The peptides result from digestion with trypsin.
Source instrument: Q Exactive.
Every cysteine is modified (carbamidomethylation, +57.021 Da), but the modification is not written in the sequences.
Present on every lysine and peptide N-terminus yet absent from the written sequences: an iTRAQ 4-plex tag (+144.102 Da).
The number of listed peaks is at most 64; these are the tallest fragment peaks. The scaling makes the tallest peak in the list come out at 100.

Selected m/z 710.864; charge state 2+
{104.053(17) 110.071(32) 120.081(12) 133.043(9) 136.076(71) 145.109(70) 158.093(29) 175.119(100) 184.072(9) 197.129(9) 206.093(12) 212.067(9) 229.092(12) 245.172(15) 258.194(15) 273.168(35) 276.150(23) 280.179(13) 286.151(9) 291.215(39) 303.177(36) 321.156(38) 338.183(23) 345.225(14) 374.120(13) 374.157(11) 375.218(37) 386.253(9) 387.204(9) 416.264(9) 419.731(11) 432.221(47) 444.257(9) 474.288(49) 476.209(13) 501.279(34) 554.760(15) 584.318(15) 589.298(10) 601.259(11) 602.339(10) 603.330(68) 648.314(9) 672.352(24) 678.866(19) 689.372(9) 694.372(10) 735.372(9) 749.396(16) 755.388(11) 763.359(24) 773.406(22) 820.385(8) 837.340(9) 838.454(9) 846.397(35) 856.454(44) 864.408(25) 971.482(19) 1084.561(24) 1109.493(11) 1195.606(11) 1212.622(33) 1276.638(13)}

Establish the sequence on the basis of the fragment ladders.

With m/z 710.864 and charge 2+, the precursor has a neutral mass of 1419.713 Da.

The y-ion series, read from the C-terminus, with a start of 19.018 (water plus a proton):
y1 175.119: +156.101 = R
y2 303.177: +128.058 = Q
y3 432.221: +129.044 = E
y 773.406: +341.185 = a gap, not read here
Between the last y ion and the whole peptide (MH+): 647.31 = a gap, not read here

b ladder as read from the N-terminus, with a proton (1.007) as the base:
b1 273.168: +272.161 = Q with the terminal +144.10
b2 386.253: +113.085 = L/I
b3 501.279: +115.026 = D
b4 648.314: +147.035 = M(+15.99)

These singly charged ions give only part of the sequence: QLDM(+15.99)<gap 341.185>EQR. L = Leu or Ile.

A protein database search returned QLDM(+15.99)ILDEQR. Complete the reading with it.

341.185: ILD, 341.195 by calculation
Total: 1419.715 Da calculated, 1419.713 Da from the precursor.

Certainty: high, 99%
Fragment matches: 104.05 imm M; 145.11 tag ion; 158.09 y1-17; 175.12 y1; 245.17 a1; 273.17 b1; 286.15 y2-17; 303.18 y2; 386.25 b2; 432.22 y3; 501.28 b3; 584.32 b4-64; 648.31 b4; 678.87 p-64^2; 773.41 y6; 856.45 y7-64; 971.48 y8-64; 1084.56 y9-64